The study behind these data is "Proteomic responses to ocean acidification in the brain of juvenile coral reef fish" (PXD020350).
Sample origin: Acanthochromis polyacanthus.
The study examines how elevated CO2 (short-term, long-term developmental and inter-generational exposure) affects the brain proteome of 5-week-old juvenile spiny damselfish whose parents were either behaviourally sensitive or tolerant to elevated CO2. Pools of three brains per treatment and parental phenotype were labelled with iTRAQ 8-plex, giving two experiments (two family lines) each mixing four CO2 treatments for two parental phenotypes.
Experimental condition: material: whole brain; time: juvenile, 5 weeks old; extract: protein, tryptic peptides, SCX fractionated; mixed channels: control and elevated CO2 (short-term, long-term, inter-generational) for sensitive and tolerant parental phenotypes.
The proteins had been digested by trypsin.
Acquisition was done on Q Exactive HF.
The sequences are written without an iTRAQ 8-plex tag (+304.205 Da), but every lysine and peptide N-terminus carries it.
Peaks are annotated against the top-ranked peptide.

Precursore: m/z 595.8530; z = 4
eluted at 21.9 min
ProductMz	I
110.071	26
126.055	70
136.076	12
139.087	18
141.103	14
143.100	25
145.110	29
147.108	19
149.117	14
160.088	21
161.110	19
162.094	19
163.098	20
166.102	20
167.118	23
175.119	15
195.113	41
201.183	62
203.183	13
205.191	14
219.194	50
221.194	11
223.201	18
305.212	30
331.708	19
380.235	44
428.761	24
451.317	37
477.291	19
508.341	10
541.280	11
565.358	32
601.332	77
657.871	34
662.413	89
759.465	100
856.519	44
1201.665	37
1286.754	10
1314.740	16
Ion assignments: 167.118 (int(PP-CO)), 195.113 (int(PP)), 305.212 (tag ion), 331.708 (y4++), 380.235 (y5++), 428.761 (y6++), 451.317 (y1), 477.291 (y7++), 508.341 (y2), 565.358 (y3), 601.332 (b10++), 657.871 (b11++), 662.413 (y4), 759.465 (y5), 856.519 (y6), 1201.665 (b10), 1314.740 (b11)
Rank 1: SRPQGSGGLGLLPPPPGGK
Probability: 99%
Modified residues: only the fixed ones; Elemental formula: C92[13C]14H178N30[15N]2O29; Precursor error: -0.8 ppm; Cleavages seen: 9 of 18; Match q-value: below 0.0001